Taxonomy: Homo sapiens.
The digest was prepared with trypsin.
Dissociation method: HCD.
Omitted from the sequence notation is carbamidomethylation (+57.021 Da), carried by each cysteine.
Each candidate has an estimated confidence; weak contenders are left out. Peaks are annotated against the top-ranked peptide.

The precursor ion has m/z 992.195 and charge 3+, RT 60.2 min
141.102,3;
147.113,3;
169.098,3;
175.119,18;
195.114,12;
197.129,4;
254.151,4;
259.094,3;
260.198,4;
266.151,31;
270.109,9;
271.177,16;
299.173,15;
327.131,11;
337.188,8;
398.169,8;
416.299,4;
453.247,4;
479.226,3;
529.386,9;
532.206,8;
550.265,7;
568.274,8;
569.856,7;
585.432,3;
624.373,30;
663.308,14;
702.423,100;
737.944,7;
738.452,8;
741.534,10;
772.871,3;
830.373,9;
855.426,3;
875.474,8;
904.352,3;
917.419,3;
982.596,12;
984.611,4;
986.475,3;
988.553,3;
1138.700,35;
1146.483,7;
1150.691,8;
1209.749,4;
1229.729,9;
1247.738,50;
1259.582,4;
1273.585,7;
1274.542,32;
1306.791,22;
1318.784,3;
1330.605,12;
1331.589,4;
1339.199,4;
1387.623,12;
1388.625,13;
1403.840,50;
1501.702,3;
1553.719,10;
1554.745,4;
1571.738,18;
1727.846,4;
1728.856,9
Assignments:
- 141.102: internal-AP-28
- 169.098: internal-AP
- 175.119: y1
- 195.114: internal-PP
- 259.094: internal-EE
- 266.151: internal-APP
- 270.109: internal-PGD
- 271.177: a4
- 299.173: b4
- 327.131: internal-GPGD
- 337.188: internal-APPA
- 398.169: internal-PGQD
- 416.299: y3
- 453.247: b6
- 529.386: y4
- 532.206: internal-PGDFD
- 550.265: b7-18
- 568.274: b7
- 569.856: y10^2
- 702.423: y13^2
- 737.944: y14^2
- 738.452: y14^2 iso1
- 741.534: y6
- 830.373: b9
- 1138.700: y10
- 1209.749: y11
- 1274.542: b12
- 1306.791: y12
- 1387.623: b13
- 1388.625: b13 iso1
- 1403.840: y13
- 1553.719: b15-18
- 1571.738: b15
First choice: AGLGPGDFDWEELLAPPAPGQDLVILKR
Est. probability: 0.99
Calculated monoisotopic mass: 2973.5600 Da
Neutral mass: 2973.563 Da
Residues whose order the peaks leave open: A1-G4, P5-G6, F8-D9, W10-E12, P19-D22, L23-V24, L26-K27